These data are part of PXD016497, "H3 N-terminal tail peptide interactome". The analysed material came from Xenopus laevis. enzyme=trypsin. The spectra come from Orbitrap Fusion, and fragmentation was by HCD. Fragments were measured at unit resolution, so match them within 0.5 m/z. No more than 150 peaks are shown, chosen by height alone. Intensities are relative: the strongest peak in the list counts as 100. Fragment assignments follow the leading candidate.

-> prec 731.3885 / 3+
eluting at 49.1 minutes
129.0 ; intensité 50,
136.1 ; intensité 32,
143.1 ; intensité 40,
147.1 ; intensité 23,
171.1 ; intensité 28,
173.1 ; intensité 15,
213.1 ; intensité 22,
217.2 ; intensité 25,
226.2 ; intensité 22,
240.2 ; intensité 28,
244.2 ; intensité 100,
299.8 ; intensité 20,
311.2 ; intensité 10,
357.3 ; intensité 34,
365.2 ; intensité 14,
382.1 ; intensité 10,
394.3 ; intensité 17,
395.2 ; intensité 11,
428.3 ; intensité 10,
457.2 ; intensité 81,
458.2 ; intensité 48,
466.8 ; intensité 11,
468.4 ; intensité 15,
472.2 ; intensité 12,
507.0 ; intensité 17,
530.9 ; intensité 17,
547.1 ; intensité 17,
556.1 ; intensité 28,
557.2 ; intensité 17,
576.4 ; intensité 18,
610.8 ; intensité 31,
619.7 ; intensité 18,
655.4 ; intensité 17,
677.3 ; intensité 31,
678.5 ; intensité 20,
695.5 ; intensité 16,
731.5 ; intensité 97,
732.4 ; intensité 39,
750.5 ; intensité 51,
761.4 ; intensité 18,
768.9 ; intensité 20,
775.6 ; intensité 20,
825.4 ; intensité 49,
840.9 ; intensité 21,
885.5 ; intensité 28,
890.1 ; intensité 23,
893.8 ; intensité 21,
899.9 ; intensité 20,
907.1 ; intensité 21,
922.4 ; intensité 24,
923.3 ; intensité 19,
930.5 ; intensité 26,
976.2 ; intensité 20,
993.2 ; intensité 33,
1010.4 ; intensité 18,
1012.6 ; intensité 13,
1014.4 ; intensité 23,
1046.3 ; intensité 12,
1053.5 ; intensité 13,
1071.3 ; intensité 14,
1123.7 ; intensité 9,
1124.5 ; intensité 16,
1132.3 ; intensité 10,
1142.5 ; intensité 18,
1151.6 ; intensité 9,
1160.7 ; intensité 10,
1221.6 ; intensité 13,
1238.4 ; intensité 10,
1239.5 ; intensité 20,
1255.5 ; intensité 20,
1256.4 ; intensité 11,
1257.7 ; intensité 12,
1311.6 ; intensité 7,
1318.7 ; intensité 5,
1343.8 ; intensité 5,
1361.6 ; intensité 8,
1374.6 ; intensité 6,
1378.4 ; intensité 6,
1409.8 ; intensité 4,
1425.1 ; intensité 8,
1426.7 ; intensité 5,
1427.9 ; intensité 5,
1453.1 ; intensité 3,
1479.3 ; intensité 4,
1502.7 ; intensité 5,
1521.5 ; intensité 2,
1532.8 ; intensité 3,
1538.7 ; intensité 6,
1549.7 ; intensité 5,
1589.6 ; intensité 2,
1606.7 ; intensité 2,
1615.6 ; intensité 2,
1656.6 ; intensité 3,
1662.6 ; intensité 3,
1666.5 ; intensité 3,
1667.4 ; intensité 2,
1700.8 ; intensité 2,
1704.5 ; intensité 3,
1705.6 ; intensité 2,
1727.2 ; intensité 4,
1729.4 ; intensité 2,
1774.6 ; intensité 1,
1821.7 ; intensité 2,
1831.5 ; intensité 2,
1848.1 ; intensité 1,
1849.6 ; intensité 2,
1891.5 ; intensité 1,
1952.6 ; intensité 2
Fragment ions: 457.2 -> y4, 750.5 -> y7-H2O, 129.0 -> y1-H2O, 825.4 -> y8, 143.1 -> b2, 677.3 -> b7, 556.1 -> b11++ or y5, 147.1 -> y1, 1239.5 -> b12, 899.9 -> y17++, 1010.4 -> b10, 547.1 -> b6-NH3 or b11-H2O++, 655.4 -> y6, 1426.7 -> y13-H2O, 1427.9 -> y13-H2O isotope
Suggested sequence: AAHNIGIAM[+15.9949]DTQQGLVVPNVK
Confidence: 99%
Mods: oxidation on M9; Formula: C94H158N28O30S; Monoisotopic mass: 2191.1419 Da; Precursor error: +0.8 ppm; Intensity explained: 25%; Bonds covered: 9 of 20; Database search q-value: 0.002; Precursor neutral mass: 2191.144 Da; Order taken from the database: H3-N4, I5-I7, A8-D10, T11-Q12, G14-L15, P18-V20